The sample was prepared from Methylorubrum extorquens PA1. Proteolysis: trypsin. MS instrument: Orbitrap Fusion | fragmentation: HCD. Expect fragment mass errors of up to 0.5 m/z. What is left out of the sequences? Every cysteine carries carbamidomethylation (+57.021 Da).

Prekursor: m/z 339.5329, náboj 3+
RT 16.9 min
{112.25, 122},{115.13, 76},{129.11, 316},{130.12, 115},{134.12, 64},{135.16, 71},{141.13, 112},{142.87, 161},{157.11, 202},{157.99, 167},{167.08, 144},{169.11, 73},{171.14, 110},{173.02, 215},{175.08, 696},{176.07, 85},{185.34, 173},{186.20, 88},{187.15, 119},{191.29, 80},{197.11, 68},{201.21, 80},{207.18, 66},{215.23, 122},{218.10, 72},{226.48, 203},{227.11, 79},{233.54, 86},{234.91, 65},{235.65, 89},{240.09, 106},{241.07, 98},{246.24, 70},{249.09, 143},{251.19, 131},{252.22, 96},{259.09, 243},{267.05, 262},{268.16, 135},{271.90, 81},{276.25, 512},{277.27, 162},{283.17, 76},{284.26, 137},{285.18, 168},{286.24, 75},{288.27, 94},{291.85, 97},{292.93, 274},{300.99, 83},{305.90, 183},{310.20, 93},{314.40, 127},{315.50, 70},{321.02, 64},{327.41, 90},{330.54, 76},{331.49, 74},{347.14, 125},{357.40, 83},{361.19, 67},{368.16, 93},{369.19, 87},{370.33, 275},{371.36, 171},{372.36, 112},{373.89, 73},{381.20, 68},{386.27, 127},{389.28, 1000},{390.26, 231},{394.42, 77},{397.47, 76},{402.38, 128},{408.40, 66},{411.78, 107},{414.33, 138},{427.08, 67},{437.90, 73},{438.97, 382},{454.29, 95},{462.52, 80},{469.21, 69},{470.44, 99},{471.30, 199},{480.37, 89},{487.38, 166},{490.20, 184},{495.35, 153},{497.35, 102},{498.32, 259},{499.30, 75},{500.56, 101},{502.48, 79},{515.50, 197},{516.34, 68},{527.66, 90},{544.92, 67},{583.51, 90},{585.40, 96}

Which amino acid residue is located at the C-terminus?
Arginine, i.e. R.

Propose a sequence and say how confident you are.
QRETILTR (secure, 98%)

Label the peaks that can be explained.
y1 (175.08), y2 (276.25), b2 (285.18), a3 (386.27), y3 (389.28), y3 13C (390.26), b3 (414.33), y4 (502.48)

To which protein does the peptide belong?
3-oxoacyl-[acyl-carrier-protein] reductase (fabG, A0A1P8QKX0), residues 198 to 205.